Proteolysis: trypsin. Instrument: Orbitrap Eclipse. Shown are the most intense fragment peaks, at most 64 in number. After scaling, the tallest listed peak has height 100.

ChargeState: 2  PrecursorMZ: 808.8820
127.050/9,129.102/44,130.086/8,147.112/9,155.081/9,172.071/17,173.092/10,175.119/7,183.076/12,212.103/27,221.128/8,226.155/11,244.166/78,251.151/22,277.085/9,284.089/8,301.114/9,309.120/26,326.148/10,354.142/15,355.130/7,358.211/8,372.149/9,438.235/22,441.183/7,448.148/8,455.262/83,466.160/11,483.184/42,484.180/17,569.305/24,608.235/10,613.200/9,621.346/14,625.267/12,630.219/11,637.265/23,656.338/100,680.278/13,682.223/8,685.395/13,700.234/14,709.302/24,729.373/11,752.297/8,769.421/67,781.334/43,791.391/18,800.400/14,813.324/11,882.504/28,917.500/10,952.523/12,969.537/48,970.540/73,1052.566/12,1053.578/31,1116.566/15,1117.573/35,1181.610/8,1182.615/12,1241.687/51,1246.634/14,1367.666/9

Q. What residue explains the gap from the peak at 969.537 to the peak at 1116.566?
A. The separation is 147.029, consistent with methionine (M) with oxidation at residue mass 147.035.

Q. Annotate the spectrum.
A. 129.102 (y1-H2O+); 130.086 (y1-NH3+); 147.112 (y1+); 172.071 (internal GN); 173.092 (a2+); 183.076 (b2-H2O+); 212.103 (internal NP); 226.155 (y2-H2O+); 244.166 (y2+); 277.085 (internal EM[Oxidation]); 301.114 (internal GNE); 326.148 (internal NPN); 354.142 (b4-H2O+); 358.211 (y3+); 372.149 (b4+); 438.235 (y4-NH3+); 448.148 (internal GNEM[Oxidation]); 455.262 (y4+); 483.184 (b5-H2O+); 569.305 (y5+); 630.219 (b6-H2O+); 656.338 (y6+); 769.421 (y7+); 882.504 (y8+); 969.537 (y9+); 1116.566 (y10+); 1181.610 (y11-CH4SO+)

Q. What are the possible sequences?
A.
#1 EAGNEM[Oxidation]SLISNPNPK (0.99)

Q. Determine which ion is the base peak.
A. Assignment for m/z 656.338: y6+, i.e. the last 6 residues (SNPNPK), charge 1+.

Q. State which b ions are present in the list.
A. b4.

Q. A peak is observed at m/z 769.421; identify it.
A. m/z 769.421 is y7+: the last 7 residues (ISNPNPK), charge 1+.

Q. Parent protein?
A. Thioredoxin domain-containing protein (KIW84_063695, A0A9D4W8A5, Pisum sativum), residues 12 to 26.